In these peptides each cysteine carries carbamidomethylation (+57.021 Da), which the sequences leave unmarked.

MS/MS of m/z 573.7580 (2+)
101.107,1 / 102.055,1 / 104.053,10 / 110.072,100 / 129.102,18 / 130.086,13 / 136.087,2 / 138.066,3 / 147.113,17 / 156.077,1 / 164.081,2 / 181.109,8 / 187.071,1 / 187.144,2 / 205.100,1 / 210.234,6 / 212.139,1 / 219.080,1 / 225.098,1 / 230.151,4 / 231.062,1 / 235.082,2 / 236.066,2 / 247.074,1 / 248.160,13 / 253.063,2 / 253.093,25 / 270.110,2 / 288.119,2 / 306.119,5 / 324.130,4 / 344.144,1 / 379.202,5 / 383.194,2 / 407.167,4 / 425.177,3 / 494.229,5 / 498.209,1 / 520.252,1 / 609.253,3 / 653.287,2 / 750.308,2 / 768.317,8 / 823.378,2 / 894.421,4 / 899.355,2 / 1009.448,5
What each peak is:
147.113 y1+ +K
248.160 y2+ +T
379.202 y3+ +M
494.229 y4+ +D
609.253 y5+ +D
823.378 y7+ +TI
894.421 y8+ +A
1009.448 y9+ +D
253.093 b2+ +HD
324.130 b3+ +A
425.177 b4+ +T
653.287 b6+ +ID
768.317 b7+ +D
899.355 b8+ +M
129.102 y1-H2O+
130.086 y1-NH3+
230.151 y2-H2O+
235.082 b2-H2O+
306.119 b3-H2O+
407.167 b4-H2O+
520.252 b5-H2O+
750.308 b7-H2O+
225.098 a2+
187.071 internal DA
219.080 internal DM-CO
231.062 internal DD
247.074 internal DM
270.110 internal DAT-H2O
288.119 internal DAT
344.144 internal IDD
101.107 imm K
104.053 imm M
110.072 imm H
Ranked matches:
1. HDATIDDMTK, probability 99%
Elemental formula: C46H75N13O19S
Explained intensity: 89%
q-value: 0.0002
Species: Cupriavidus necator

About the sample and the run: Source organism: Cupriavidus necator H16. Experimental condition: strain: Re2058/pCB113 (derived from H16); material: promoter pull-down eluate from crude protein extract; medium: mineral salts medium with canola oil and urea; treatment: promoter DNA pull-down. Proteins were cut into peptides with trypsin. MS/MS acquired on Q Exactive HF. Fragment peaks have been charge-reduced to 1+ wherever their charge could be determined.